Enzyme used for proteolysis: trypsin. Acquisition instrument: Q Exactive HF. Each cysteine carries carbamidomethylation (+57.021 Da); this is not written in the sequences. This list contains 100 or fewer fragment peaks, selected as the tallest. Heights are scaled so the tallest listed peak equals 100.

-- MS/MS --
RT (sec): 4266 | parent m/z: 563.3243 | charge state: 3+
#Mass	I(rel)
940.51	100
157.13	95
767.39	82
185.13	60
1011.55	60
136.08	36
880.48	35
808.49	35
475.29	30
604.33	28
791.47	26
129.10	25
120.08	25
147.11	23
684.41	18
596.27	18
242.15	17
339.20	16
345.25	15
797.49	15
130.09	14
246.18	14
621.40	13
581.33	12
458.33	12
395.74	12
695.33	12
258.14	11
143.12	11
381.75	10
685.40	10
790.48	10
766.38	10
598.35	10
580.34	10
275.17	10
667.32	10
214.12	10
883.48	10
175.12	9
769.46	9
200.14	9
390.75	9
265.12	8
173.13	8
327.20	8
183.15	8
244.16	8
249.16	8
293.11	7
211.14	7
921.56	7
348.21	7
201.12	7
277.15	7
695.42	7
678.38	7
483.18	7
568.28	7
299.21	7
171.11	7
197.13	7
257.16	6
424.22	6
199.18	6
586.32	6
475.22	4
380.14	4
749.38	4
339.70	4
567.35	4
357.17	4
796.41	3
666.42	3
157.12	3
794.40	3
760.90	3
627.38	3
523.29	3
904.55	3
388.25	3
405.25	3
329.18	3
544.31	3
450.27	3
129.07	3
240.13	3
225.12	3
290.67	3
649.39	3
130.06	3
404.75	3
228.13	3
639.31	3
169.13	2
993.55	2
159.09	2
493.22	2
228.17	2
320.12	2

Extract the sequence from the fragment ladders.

The precursor has m/z 563.3243 and charge 3+, which gives a neutral mass of 1686.951 Da.

y ladder, read from the C-terminal end, beginning with water plus a proton (19.018):
y1 147.11: +128.09 = K
y2 275.17: +128.06 = Q
y3 388.25: +113.08 = L/I
y4 475.29: +87.04 = S
y5 604.33: +129.04 = E
y6 767.39: +163.06 = Y
y7 880.48: +113.09 = L/I
y8 993.55: +113.07 = L/I
From the last y ion to the whole peptide (MH+): 694.41 = unidentified residues

The b-ion series, read from the N-terminus, with a start of 1.007 (one proton):
b2 242.15: +241.14 = perhaps L/I + Q (order unknown)
b? 598.35: +356.20 = unidentified residues
b? 695.42: +97.07 = P
b? 808.49: +113.07 = L/I
b? 921.56: +113.07 = L/I

Sequence with mass gaps: [241.14 Da][356.20 Da]PLLYESLQK. L = Leu or Ile.

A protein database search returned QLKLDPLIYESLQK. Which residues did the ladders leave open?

QL weighs 241.143, for the gap of 241.14.
KLD weighs 356.206, for the gap of 356.20.
Whole peptide: calculated 1686.956 Da, measured 1686.951.

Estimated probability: 99%
Labelled peaks: 147.11 = y1 | 275.17 = y2 | 388.25 = y3 | 475.29 = y4 | 604.33 = y5 | 767.39 = y6 | 880.48 = y7 | 993.55 = y8 | 242.15 = b2 | 598.35 = b5 | 695.42 = b6 | 348.21 = b6^2 | 808.49 = b7 | 404.75 = b7^2 | 921.56 = b8 | 129.10 = y1-H2O | 130.09 = y1-NH3 | 257.16 = y2-H2O | 258.14 = y2-NH3 | 586.32 = y5-H2O | 749.38 = y6-H2O | 225.12 = b2-NH3 | 580.34 = b5-H2O | 581.33 = b5-NH3 | 290.67 = b5-H2O^2 | 678.38 = b6-NH3 | 339.20 = b6-H2O^2 | 339.70 = b6-NH3^2 | 790.48 = b7-H2O | 791.47 = b7-NH3 | 395.74 = b7-H2O^2 | 904.55 = b8-NH3 | 329.18 = int. SLQ | 380.14 = int. YES | 136.08 = immonium Y
Probable co-eluting peptide: LAGDFYLVVK, 2+, precursor 562.82. Ions: 185.13 = b2 | 246.18 = y2 | 345.25 = y3 | 357.17 = b4 | 458.33 = y4 | 621.40 = y5 | 883.48 = y7 | 940.51 = y8 | 1011.55 = y9